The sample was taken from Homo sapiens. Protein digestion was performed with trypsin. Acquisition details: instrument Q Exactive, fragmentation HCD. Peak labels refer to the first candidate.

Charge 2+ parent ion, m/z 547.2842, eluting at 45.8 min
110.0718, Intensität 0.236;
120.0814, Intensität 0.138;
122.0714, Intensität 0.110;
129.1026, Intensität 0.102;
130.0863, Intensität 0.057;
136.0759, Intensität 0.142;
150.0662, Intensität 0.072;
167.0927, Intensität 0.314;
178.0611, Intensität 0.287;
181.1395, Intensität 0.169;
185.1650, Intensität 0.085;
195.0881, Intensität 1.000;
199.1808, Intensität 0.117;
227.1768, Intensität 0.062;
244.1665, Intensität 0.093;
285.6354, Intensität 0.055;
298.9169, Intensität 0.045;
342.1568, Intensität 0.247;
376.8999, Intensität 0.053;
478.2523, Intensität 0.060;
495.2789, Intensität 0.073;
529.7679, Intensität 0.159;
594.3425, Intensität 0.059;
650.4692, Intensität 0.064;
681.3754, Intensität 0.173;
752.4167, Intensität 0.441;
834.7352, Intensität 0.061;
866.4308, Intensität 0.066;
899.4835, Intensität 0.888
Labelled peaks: 181.1395 [y_1], 495.2789 [y_3], 594.3425 [y_4], 681.3754 [y_5], 752.4167 [y_6], 899.4835 [y_7], 195.0881 [b_2], 342.1568 [b_3], 478.2523 [y_3-NH3], 167.0927 [a_2], 110.0718 [Imm-H], 120.0814 [Imm-F]
Proposed sequence: GHFASVWQR(+6.02) (secure, 99%)
PTMs: a heavy SILAC label on R9
Chemical formula: C44[13C]6H70N16O12
Monoisotopic mass: 1092.5560 Da
Precursor mass error: -2.0 ppm
Intensity explained: 70%
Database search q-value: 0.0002
Protein match: Aspartyl/asparaginyl beta-hydroxylase (ASPH, Q12797)
Taxon: Homo sapiens
Measured neutral mass: 1092.554 Da
Order not fixed by the main ion series: G1-H2, W7-Q8